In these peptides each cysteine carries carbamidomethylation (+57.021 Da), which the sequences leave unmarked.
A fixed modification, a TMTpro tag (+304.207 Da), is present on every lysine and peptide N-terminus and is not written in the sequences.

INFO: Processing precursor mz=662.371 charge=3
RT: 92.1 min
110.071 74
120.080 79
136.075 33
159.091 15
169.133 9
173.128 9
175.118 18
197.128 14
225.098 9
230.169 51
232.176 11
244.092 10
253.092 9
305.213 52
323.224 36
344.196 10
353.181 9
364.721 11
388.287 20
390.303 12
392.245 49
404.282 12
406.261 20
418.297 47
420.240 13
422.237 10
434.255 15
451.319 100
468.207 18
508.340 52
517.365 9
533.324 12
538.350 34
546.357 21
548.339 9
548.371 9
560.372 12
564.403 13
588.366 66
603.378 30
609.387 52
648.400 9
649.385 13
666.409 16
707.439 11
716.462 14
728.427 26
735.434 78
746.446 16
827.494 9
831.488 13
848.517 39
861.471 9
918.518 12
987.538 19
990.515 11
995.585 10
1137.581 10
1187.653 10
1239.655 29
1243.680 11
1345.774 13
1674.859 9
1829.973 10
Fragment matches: 451.319 y1 +K; 508.340 y2 +G; 609.387 y3 +T; 746.446 y4 +H; 861.471 y5 +D; 990.515 y6 +E; 1137.581 y7 +F; 392.245 b1 +S; 588.366 b3 +PV; 735.434 b4 +F; 848.517 b5 +L; 995.585 b6 +F; 1239.655 b8 +ED; 364.721 y4-H2O++; 422.237 y5-H2O++; 560.372 a3; 707.439 a4; 169.133 PV-CO internal; 197.128 PV internal; 225.098 DH-CO internal; 253.092 DH internal; 344.196 PVF internal; 110.071 imm. H; 120.080 imm. F; 305.213 whole tag
Best hit: SPVFLFEDHTGK [almost certain]
Molecular formula: C80[13C]14H143N17[15N]4O25; Share of listed intensity explained: 55%

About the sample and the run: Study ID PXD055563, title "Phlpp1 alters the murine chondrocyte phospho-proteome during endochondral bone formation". The sample comes from Mus musculus. Sample details: material: chondrocytes; extract: total protein (unenriched); fraction: 12. The sample was digested using trypsin. Acquisition instrument: Orbitrap Fusion Lumos.